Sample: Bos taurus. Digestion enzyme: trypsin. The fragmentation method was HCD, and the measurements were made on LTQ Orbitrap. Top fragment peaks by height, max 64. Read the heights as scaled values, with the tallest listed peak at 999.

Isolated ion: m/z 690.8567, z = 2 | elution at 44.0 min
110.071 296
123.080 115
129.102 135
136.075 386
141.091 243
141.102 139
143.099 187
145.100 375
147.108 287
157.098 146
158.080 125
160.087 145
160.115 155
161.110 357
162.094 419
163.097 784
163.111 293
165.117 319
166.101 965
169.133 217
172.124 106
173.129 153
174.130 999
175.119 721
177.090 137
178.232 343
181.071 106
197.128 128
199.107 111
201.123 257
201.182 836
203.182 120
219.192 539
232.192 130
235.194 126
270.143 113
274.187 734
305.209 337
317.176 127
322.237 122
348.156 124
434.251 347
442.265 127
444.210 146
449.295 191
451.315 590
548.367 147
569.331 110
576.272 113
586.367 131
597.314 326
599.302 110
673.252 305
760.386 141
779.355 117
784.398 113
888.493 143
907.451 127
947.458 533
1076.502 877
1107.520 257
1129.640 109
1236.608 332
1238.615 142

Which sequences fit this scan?
#1 (itraq8)-EYYFAEVR [very strong, 98%]

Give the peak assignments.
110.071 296 n/a
123.080 115 n/a
129.102 135 n/a
136.075 386 imm. Y
141.091 243 n/a
141.102 139 n/a
143.099 187 n/a
145.100 375 n/a
147.108 287 n/a
157.098 146 n/a
158.080 125 n/a
160.087 145 n/a
160.115 155 n/a
161.110 357 n/a
162.094 419 n/a
163.097 784 n/a
163.111 293 n/a
165.117 319 n/a
166.101 965 n/a
169.133 217 n/a
172.124 106 n/a
173.129 153 n/a
174.130 999 n/a
175.119 721 y1
177.090 137 n/a
178.232 343 n/a
181.071 106 n/a
197.128 128 n/a
199.107 111 n/a
201.123 257 n/a
201.182 836 n/a
203.182 120 n/a
219.192 539 n/a
232.192 130 n/a
235.194 126 n/a
270.143 113 n/a
274.187 734 y2
305.209 337 n/a
317.176 127 n/a
322.237 122 n/a
348.156 124 int(FAE)
434.251 347 b1
442.265 127 n/a
444.210 146 n/a
449.295 191 n/a
451.315 590 n/a
548.367 147 n/a
569.331 110 a2
576.272 113 n/a
586.367 131 n/a
597.314 326 b2
599.302 110 n/a
673.252 305 n/a
760.386 141 b3
779.355 117 n/a
784.398 113 y6
888.493 143 n/a
907.451 127 b4
947.458 533 y7
1076.502 877 n/a
1107.520 257 b6
1129.640 109 n/a
1236.608 332 n/a
1238.615 142 n/a

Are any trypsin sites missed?
No, none.

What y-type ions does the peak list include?
y1, y2, y6 and y7.